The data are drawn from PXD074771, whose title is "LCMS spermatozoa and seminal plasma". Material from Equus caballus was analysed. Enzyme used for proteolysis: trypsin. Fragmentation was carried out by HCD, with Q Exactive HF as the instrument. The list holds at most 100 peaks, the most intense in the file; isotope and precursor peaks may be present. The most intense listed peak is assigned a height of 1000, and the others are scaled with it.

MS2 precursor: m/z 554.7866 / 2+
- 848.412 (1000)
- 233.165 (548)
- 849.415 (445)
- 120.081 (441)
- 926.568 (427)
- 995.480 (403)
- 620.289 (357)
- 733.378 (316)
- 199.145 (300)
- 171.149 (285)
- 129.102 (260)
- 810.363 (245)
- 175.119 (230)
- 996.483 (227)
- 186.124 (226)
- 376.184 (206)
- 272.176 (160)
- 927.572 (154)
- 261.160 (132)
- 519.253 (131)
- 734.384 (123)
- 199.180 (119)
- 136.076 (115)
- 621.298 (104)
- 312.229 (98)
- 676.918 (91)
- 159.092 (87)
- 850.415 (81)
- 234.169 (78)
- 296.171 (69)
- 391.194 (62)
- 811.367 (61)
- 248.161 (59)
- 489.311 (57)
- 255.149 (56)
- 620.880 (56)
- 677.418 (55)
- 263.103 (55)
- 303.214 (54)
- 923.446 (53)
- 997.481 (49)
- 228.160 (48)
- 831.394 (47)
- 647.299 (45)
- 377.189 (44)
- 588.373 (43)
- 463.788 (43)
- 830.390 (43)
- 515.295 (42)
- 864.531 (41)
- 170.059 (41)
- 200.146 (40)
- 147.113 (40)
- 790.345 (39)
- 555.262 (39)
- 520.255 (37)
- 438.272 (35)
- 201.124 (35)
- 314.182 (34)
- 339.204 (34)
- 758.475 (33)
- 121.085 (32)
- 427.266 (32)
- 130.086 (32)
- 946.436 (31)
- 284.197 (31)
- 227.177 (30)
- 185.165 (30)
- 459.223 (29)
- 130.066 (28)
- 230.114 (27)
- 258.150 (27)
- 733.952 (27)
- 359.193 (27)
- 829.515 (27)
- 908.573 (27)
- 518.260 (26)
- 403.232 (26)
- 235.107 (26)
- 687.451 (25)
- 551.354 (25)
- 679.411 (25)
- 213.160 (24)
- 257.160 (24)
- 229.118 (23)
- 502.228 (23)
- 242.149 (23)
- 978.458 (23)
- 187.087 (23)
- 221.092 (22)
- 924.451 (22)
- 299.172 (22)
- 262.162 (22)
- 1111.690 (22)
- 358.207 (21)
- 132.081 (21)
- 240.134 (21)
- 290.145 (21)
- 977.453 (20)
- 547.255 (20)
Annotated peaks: 175.12 [y1 +R], 290.15 [y2 +D], 391.19 [y3 +T], 519.25 [y4 +Q], 733.38 [y6 +LT], 848.41 [y7 +D], 995.48 [y8 +F], 261.16 [b2 +IF], 376.18 [b3 +D], 502.23 [y4-17], 978.46 [y8-17], 233.17 [a2], 201.12 [int(DL-28)], 229.12 [int(DL)], 230.11 [int(TQ)], 235.11 [int(FD-28)], 263.10 [int(FD)], 120.08 [immonium F], 121.09 [immonium F+i], 234.17 [a2+i], 262.16 [b2+i], 377.19 [b3+i], 520.26 [y4+i], 734.38 [y6+i], 849.42 [y7+i], 850.42 [y7+2i], 996.48 [y8+i], 997.48 [y8+2i]
Ranking:
1. IFDLTQTDR (99%)
Mods: none
Monoisotopic mass: 1107.5560 Da
Precursor error: +2.4 ppm
Taxon: Equus caballus
Measured neutral mass: 1107.559 Da